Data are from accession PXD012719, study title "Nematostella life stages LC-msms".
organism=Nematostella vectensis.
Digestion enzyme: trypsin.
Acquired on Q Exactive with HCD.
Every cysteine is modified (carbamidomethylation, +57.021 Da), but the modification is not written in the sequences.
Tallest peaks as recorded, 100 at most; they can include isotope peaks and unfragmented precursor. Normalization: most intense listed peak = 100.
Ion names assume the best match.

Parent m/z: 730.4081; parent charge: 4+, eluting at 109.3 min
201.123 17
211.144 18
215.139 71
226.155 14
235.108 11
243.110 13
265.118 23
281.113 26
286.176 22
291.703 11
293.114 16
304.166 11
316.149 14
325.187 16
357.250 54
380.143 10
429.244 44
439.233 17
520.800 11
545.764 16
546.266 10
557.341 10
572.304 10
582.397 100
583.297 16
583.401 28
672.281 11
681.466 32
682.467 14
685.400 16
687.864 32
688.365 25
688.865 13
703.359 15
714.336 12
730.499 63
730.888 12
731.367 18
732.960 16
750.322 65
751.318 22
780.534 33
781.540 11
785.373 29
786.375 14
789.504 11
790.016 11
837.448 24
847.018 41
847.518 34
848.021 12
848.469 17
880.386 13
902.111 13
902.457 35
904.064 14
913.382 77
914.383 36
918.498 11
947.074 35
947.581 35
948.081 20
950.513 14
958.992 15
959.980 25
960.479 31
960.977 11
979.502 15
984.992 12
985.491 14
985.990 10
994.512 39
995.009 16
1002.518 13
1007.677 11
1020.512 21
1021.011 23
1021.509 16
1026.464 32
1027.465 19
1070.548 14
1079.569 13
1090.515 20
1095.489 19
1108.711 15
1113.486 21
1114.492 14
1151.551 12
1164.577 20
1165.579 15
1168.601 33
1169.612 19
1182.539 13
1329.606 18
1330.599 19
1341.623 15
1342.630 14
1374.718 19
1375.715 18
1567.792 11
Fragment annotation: 291.703 is y(5)++, 316.149 is int. SLD, 357.250 is y(3), 582.397 is y(5), 583.401 is y(5) 13C, 681.466 is y(6), 682.467 is y(6) 13C, 732.960 is y(14)++, 750.322 is b(6), 780.534 is y(7), 781.540 is y(7) 13C, 789.504 is y(15)++, 847.018 is y(16)++, 847.518 is y(16)++ 13C, 848.021 is y(16)++ 13C2, 913.382 is b(7), 914.383 is b(7) 13C, 947.074 is y(18)++, 947.581 is y(18)++ 13C, 948.081 is y(18)++ 13C2, 984.992 is b(17)++, 985.491 is b(17)++ 13C, 985.990 is b(17)++ 13C2, 1020.512 is b(18)++, 1021.011 is b(18)++ 13C, 1021.509 is b(18)++ 13C2, 1026.464 is b(8), 1027.465 is b(8) 13C, 1095.489 is b(9)-H2O, 1108.711 is y(11), 1341.623 is b(11), 1342.630 is b(11) 13C, 1567.792 is b(13)
Best candidate: RMFEGEYLSLDLLDKTGAVVVPKPIK
Estimated confidence: confident
Error: +1.6 ppm | Bond coverage: 14 of 25 | Protein match: protein-ribulosamine 3-kinase (NEMVEDRAFT_v1g166358, A7S4K9) | Organism: Nematostella vectensis | Residues the ladder does not order: R1-E6, S9-L10, D14-K15, T16-G17, P22-K23, P24-K26